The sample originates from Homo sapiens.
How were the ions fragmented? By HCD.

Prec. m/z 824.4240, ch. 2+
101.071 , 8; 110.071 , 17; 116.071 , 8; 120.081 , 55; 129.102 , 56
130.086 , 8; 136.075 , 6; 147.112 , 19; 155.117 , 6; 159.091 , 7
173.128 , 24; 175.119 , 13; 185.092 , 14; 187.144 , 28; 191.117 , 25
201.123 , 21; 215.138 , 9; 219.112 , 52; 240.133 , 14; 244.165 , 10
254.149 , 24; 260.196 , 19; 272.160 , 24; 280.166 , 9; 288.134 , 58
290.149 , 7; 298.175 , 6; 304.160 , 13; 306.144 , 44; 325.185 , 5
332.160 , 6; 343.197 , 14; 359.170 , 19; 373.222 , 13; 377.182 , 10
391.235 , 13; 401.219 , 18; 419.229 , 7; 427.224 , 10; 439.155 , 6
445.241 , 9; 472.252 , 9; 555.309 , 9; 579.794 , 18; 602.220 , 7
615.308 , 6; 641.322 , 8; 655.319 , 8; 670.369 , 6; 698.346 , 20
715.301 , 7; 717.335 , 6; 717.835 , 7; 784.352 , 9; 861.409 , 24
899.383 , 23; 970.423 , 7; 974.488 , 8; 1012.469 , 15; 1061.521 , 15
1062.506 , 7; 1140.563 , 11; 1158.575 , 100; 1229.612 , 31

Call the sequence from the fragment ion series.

Precursor neutral mass is 1646.833 Da (m/z 824.4240, charge state 2+).

In the y series, reading runs from the C-terminus and begins at water plus a proton (19.018):
y1 147.112: +128.094 = K
y2 260.196: +113.084 = L/I
y? 641.322: +381.126 = a gap, not read here
y? 698.346: +57.024 = G
y? 861.409: +163.063 = Y
y? 974.488: +113.079 = L/I
y? 1061.521: +87.033 = S
y? 1158.575: +97.054 = P
y? 1229.612: +71.037 = A
From the final y ion to the full peptide (MH+): 418.23 = a gap, not read here

b ions read from the N-terminal end; the starting point is a proton (1.007):
b2 219.112: +218.105 = a gap that could be A + F
b3 306.144: +87.032 = S
b4 419.229: +113.085 = L/I

What the steps support is {218.105}SLAPSLYG{381.126}LK; they leave the rest open. Mass does not tell L from I, so L stands for either.

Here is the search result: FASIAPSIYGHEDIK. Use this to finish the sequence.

The gap of 218.105 is FA, calculated 218.106.
The gap of 381.126 is HED, calculated 381.128.
Whole peptide: calculated 1646.830 Da, measured 1646.833.

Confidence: confident
Identified fragments: [(110.07, "immonium H"), (120.08, "immonium F"), (129.10, "y1-H2O"), (130.09, "y1-NH3"), (136.08, "immonium Y"), (147.11, "y1"), (173.13, "SI-CO internal"), (185.09, "PS internal"), (191.12, "a2"), (201.12, "SI internal"), (219.11, "b2"), (254.15, "ASI-H2O internal"), (260.20, "y2"), (272.16, "ASI internal"), (280.17, "PSI-H2O internal"), (288.13, "b3-H2O"), (298.18, "PSI internal"), (306.14, "b3"), (343.20, "ASIA internal"), (391.24, "a4"), (401.22, "b4-H2O"), (419.23, "b4"), (439.16, "GHED internal"), (472.25, "b5-H2O"), (579.79, "y10++"), (615.31, "y11++"), (641.32, "y5"), (655.32, "PSIYGH internal"), (698.35, "y6"), (861.41, "y7"), (974.49, "y8"), (1061.52, "y9"), (1140.56, "y10-H2O"), (1158.58, "y10"), (1229.61, "y11")]